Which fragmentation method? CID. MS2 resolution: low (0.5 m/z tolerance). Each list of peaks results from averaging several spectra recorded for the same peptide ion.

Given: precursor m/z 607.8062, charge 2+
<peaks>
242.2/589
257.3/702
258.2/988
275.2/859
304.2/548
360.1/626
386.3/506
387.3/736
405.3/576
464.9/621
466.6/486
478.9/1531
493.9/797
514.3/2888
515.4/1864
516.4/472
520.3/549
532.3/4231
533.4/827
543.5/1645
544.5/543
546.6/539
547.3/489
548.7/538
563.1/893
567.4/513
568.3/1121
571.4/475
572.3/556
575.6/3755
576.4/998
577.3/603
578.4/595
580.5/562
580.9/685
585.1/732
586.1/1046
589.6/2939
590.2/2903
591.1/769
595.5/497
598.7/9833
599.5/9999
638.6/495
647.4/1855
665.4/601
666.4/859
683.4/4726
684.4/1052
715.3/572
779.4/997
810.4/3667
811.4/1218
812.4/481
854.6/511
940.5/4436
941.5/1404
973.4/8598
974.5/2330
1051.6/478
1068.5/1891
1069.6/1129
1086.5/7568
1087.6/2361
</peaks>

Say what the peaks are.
{"275.2": "y2", "532.3": "y4", "647.4": "y5", "810.4": "y6", "973.4": "y7", "1086.5": "y8", "242.2": "b2", "405.3": "b3", "568.3": "b4", "683.4": "b5", "940.5": "b7", "1068.5": "b8", "258.2": "y2-NH3", "386.3": "y3-H2O", "514.3": "y4-H2O", "665.4": "b5-H2O", "666.4": "b5-NH3", "1051.6": "b8-NH3", "598.7": "parent-H2O^2", "533.4": "y4 iso1", "684.4": "b5 iso1", "941.5": "b7 iso1", "974.5": "y7 iso1", "1069.6": "b8 iso1", "1087.6": "y8 iso1"}

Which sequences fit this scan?
KLYYDQEQK
Match confidence: very high, 99%

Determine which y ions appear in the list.
y2, y4, y5, y6, y7 and y8.

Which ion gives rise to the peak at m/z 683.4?
It is b5 at m/z 683.4: the first 5 residues (KLYYD), charge 1+.

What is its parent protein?
Carbonic anhydrase 4 (Ca4, P48284), residues 252 to 260.